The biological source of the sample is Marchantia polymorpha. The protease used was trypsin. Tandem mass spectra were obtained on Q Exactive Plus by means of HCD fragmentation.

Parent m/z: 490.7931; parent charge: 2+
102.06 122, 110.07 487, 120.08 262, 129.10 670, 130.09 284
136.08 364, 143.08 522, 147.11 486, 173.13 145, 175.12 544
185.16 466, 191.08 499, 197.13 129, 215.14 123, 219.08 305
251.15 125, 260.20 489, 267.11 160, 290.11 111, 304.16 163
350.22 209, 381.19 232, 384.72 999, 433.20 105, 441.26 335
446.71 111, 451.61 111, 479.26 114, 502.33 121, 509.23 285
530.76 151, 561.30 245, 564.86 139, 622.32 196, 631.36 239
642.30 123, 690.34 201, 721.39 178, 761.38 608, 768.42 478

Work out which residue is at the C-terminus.
Lysine (K)

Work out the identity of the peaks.
147.11 y1+ +K, 260.20 y2+ +L, 502.33 y4+ +IE, 631.36 y5+ +E, 768.42 y6+ +H, 384.72 y6++, 441.26 y7++ +L, 350.22 b3+ +VLH, 479.26 b4+ +E, 721.39 b6+ +IE, 129.10 y1-H2O+, 130.09 y1-NH3+, 185.16 a2+, 251.15 LH internal, 267.11 HE internal, 509.23 HEIE internal, 102.06 imm. E, 110.07 imm. H

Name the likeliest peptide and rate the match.
VLHEIELK
P(correct): 99%